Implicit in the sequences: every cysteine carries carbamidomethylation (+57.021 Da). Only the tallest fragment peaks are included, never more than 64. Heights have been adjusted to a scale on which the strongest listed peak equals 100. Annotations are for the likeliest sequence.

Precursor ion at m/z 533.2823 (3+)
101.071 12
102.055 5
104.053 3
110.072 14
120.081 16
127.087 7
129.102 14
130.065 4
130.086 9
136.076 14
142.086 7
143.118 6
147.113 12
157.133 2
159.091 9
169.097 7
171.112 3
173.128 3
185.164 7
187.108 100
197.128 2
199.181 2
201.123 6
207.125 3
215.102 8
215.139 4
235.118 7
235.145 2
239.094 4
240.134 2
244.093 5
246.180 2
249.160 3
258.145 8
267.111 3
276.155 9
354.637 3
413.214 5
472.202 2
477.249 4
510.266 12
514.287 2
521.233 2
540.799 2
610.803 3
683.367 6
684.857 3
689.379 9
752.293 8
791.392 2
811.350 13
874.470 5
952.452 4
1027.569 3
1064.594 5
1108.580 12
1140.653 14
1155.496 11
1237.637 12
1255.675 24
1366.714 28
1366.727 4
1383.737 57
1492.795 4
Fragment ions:
ion	m/z
y_1	147.113
y_2	276.155
y_3	413.214
y_4	510.266
y_8	1027.569
y_8++	514.287
y_9	1140.653
y_10	1255.675
y_11	1383.737
b_2	215.102
y_1-H2O	129.102
y_1-NH3	130.086
y_2-H2O	258.145
y_11-NH3	1366.714
y_11-H2O++	683.367
a_2	187.108
int. LT-H2O	197.128
int. PH-CO	207.125
int. LT	215.139
int. PH	235.118
int. QD	244.093
Q immonium	101.071
E immonium	102.055
H immonium	110.072
F immonium	120.081
Match: DVQDIFRLTPHEK
Estimated confidence: secure
Molecular formula: C71H112N20O22
Monoisotopic mass: 1596.8260 Da
Share of listed intensity explained: 64%
Cleavages seen: 8 of 12
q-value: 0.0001
Precursor neutral mass: 1596.825 Da

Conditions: Sample origin: Danio rerio. Sample details: material: larval heads. Digestion enzyme: trypsin. Acquisition instrument: Q Exactive. Charge deconvolution was applied to those fragments whose charge was readable.